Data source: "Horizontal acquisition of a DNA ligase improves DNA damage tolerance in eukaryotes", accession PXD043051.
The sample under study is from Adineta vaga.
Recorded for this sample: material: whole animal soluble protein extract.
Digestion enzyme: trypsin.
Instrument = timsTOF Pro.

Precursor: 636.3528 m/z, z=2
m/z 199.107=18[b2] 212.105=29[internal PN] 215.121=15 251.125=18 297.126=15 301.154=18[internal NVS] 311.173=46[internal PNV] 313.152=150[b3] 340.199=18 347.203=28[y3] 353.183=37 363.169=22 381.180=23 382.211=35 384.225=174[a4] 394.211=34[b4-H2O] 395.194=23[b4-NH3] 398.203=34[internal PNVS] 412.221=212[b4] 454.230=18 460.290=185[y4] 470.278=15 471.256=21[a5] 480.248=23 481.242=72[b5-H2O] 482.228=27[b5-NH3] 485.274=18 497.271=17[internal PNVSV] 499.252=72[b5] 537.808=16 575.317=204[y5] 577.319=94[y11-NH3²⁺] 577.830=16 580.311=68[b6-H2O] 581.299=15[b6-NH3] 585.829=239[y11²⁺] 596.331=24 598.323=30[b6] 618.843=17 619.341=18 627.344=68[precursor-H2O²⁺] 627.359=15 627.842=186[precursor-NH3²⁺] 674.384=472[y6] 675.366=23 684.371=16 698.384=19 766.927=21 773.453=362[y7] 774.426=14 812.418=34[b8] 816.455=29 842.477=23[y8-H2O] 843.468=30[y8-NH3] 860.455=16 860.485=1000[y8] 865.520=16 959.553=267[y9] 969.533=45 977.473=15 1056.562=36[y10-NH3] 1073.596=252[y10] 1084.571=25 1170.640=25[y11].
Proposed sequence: TPNVSVVDLTAR (0.99)
PTMs: none
Calculated monoisotopic mass: 1270.6881 Da
Precursor mass error: +2.3 ppm
Bond coverage: 9 of 11
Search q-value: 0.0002
Termini: one end was not made by the enzyme